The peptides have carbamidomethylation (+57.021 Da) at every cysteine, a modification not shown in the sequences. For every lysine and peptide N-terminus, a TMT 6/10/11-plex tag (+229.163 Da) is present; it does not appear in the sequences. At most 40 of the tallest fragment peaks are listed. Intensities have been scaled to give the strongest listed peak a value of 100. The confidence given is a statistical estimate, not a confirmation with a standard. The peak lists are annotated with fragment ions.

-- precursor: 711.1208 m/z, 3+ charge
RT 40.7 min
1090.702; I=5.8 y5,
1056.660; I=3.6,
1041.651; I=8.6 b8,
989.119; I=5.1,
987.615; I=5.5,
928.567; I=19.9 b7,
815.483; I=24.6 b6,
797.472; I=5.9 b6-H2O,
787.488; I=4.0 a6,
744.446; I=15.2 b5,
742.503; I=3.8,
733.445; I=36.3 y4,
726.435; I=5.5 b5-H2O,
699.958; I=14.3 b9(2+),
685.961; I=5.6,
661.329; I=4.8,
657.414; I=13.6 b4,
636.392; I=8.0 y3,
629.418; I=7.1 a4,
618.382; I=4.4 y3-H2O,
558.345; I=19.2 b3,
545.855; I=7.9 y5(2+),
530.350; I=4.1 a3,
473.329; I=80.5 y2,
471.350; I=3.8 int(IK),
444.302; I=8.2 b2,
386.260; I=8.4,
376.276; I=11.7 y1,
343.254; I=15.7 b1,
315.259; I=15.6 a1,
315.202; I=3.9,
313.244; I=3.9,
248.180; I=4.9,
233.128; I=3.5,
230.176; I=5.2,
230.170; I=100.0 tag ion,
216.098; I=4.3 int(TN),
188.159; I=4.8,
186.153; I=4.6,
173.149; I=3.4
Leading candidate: ITNVSAIIKPYPK
Certainty: 99%
Other candidates: none close
Share of listed intensity explained: 86%
Bonds covered: 12 of 12
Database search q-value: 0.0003
Measured neutral mass: 2130.341 Da
Order not shown by the fragments: none

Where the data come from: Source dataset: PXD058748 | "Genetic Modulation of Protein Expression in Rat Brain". The biological source of the sample is Rattus norvegicus. Sample details: material: whole brain. The proteins were cleaved with trypsin. Fragmentation was carried out by HCD, with Orbitrap Fusion as the instrument.